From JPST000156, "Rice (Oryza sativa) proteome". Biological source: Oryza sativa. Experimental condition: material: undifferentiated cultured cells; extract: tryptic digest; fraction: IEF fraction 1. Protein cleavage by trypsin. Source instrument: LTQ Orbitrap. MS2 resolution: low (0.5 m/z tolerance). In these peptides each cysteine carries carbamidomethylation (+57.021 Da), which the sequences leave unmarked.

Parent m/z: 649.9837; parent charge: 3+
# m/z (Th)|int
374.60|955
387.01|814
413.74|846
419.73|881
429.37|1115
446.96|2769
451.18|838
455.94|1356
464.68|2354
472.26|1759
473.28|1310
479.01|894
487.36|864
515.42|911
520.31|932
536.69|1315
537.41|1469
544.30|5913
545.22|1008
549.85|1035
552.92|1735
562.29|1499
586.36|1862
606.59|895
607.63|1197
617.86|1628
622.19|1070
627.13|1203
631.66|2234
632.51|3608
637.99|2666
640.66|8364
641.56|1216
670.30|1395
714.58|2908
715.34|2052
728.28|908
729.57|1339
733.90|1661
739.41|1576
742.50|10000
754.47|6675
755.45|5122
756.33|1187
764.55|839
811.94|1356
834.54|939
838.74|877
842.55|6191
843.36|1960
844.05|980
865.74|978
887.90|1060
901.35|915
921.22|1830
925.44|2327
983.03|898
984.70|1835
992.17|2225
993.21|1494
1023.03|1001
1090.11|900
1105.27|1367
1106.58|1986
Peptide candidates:
1. YTSLPPFDAIEQNPEAR (very high, 99%)
Precursor mass error: -4.2 ppm
Protein: Phosphoserine aminotransferase (OJ1134F05.4, A3AEA3)
Protein's organism: Oryza sativa
Interpreted peaks:
- 472.26: y4
- 479.01: y8++
- 544.30: b10-H2O++ or b5-H2O
- 562.29: b5
- 586.36: y5
- 617.86: b11++
- 742.50: y13++
- 842.55: y15++